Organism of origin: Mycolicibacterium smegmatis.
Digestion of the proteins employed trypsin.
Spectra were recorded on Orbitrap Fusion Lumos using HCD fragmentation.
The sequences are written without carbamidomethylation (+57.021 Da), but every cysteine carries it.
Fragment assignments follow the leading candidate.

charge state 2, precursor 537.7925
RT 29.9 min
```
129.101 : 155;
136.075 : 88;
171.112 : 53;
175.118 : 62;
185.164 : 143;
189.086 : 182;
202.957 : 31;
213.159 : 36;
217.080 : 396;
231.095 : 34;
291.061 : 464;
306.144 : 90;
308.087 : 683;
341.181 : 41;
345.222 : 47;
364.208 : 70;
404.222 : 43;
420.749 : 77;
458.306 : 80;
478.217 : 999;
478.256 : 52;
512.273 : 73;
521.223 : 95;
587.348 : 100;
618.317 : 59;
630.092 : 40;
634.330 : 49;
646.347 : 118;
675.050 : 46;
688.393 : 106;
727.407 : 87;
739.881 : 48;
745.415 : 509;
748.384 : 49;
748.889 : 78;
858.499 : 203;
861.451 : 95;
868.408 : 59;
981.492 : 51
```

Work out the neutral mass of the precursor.
The neutral mass is 1073.570 Da, from (m/z − 1.00728) × 2.

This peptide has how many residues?
Peptide length = 10 residues.

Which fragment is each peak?
- y1, 175.118
- a2, 189.086
- b2, 217.080
- y3, 345.222
- y7-H2O^2+, 364.208
- y8-H2O^2+, 420.749
- y4, 458.306
- y5, 587.348
- y6, 688.393
- y7-H2O, 727.407
- y7, 745.415
- y8, 858.499

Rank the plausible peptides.
SEIGTELAVR - confident

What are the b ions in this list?
b2.